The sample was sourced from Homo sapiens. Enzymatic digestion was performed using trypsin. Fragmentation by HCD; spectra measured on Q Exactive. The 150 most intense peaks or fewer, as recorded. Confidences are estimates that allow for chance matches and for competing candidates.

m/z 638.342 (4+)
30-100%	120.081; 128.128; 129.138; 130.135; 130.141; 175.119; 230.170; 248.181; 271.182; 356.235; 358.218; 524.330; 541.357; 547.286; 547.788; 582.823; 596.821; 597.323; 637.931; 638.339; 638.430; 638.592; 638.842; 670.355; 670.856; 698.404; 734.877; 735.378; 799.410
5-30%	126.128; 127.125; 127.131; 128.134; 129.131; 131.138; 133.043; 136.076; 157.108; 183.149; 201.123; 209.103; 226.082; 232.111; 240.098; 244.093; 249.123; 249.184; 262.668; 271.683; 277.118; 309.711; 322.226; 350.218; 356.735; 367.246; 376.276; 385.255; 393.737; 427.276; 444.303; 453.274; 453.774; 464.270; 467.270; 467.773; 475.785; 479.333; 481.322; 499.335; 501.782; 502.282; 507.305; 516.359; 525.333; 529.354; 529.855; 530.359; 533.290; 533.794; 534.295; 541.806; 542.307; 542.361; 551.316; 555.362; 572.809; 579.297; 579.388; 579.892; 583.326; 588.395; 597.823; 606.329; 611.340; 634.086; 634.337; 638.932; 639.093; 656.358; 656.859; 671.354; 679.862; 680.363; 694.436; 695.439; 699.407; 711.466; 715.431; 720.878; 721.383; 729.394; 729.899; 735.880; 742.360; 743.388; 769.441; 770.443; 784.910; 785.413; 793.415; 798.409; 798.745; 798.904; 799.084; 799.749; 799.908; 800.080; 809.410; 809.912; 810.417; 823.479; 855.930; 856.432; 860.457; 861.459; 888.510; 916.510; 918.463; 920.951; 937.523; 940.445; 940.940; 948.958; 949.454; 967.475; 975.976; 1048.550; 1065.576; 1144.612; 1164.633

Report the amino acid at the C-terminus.
R, that is, arginine.

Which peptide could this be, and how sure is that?
(+229.16)-TIRDAFC(+57.02)VFEQNQ(+0.98)GLPLRR, almost certain, 98%

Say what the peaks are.
- F immonium, 120.081
- reporter ion, 126.128
- reporter ion, 127.125
- reporter ion, 127.131
- reporter ion, 128.128
- reporter ion, 128.134
- reporter ion, 129.131
- reporter ion, 129.138
- reporter ion, 130.135
- reporter ion, 130.141
- reporter ion, 131.138
- C(cam) immonium, 133.043
- y1-H2O, 157.108
- y1, 175.119
- whole tag, 230.170
- int. NQ(+0.98), 244.093
- int. FE-CO, 249.123
- y4-NH3++, 262.668
- y4++, 271.182
- y4++ iso1, 271.683
- int. FE, 277.118
- y6++, 356.235
- y6++ iso1, 356.735
- b4++, 358.218
- int. PLR, 367.246
- b5++, 393.737
- y3-NH3, 427.276
- b2, 444.303
- b6++, 467.270
- b6++ iso1, 467.773
- y4-NH3, 524.330
- y4-NH3 iso1, 525.333
- y9-NH3++, 533.290
- y9-NH3++ iso1, 533.794
- y9-NH3++ iso2, 534.295
- y4, 541.357
- y9++, 541.806
- y9++ iso1, 542.307
- y4 iso1, 542.361
- b7++, 547.286
- b7++ iso1, 547.788
- b8++, 596.821
- b8++ iso1, 597.323
- b8++ iso2, 597.823
- y10++, 606.329
- precursor-NH3++++, 634.086
- precursor-NH3++++ iso1, 634.337
- precursor++++, 638.339
- precursor++++ iso1, 638.592
- precursor++++ iso2, 638.842
- precursor++++ iso3, 639.093
- b9++, 670.355
- b9++ iso1, 670.856
- b9++ iso2, 671.354
- y11++, 679.862
- y11++ iso1, 680.363
- y6-NH3, 694.436
- y6-NH3 iso1, 695.439
- b4-NH3, 698.404
- b4-NH3 iso1, 699.407
- y6, 711.466
- b4, 715.431
- y12-NH3++, 720.878
- y12-NH3++ iso1, 721.383
- y12++, 729.394
- y12++ iso1, 729.899
- b10++, 734.877
- b10++ iso1, 735.378
- b10++ iso2, 735.880
- b5-NH3, 769.441
- b5-NH3 iso1, 770.443
- b11++, 798.904
- b11++ iso1, 799.410
- b11++ iso2, 799.908
- y13++, 809.410
- y13++ iso1, 809.912
- y13++ iso2, 810.417
- y7-NH3, 823.479
- b12++, 855.930
- b12++ iso1, 856.432
- b6-NH3, 916.510
- y15++, 918.463
- y8-NH3, 937.523
- b14-NH3++, 940.445
- b14-NH3++ iso1, 940.940
- b14++, 948.958
- b14++ iso1, 949.454
- y16++, 975.976
- y9-NH3, 1065.576

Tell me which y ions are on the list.
y1, y4, y6, y9, y10, y11, y12, y13, y15 and y16.

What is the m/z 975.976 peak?
The ion y16++ accounts for m/z 975.976: the last 16 residues (DAFCVFEQNQGLPLRR), charge 2+.

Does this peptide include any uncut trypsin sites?
2 in total, after R3 and R18.

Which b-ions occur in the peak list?
b2, b4, b5, b6, b7, b8, b9, b10, b11, b12 and b14.